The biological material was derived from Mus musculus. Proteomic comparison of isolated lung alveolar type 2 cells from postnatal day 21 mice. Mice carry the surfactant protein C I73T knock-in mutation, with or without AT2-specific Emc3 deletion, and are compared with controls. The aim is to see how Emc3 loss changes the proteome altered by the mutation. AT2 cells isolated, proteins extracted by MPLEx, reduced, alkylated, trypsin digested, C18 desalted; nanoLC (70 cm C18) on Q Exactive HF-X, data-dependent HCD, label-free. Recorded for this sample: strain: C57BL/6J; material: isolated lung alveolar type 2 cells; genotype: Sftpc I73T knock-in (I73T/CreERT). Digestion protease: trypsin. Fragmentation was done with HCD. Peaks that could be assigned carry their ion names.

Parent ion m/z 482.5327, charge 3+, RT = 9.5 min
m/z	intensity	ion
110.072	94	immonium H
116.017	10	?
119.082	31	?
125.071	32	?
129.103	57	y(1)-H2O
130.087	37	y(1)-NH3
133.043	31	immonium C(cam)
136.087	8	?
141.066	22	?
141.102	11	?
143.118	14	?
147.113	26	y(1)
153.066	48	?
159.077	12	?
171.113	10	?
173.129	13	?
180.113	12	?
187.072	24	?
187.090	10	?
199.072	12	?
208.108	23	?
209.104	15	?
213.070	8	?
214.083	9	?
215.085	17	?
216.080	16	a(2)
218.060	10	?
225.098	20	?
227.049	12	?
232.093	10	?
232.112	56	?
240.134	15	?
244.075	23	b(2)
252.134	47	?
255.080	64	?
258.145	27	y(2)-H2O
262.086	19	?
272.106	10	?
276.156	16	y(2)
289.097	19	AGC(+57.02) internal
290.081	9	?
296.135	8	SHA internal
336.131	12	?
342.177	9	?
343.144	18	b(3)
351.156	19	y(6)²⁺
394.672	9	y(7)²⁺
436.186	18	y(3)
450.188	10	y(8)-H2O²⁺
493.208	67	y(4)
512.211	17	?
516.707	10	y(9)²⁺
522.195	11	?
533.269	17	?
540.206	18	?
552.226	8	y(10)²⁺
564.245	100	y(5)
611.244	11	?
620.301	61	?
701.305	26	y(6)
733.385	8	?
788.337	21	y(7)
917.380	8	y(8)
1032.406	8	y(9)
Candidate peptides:
- T(-18.01)C(+57.02)VADESHAGC(+57.02)EK: high, 90%
Modifications: dehydration on T1, carbamidomethylation on C2 and carbamidomethylation on C11 | Molecular formula: C56H88N18O23S2 | Calculated monoisotopic mass: 1444.5711 Da | Matched intensity: 47% | Bond coverage: 11 of 12 | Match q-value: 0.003 | Source protein: Albumin (ALB, P02769) | Organism: Bos taurus | Measured neutral mass: 1444.576 Da | Order not shown by the fragments: T1-C2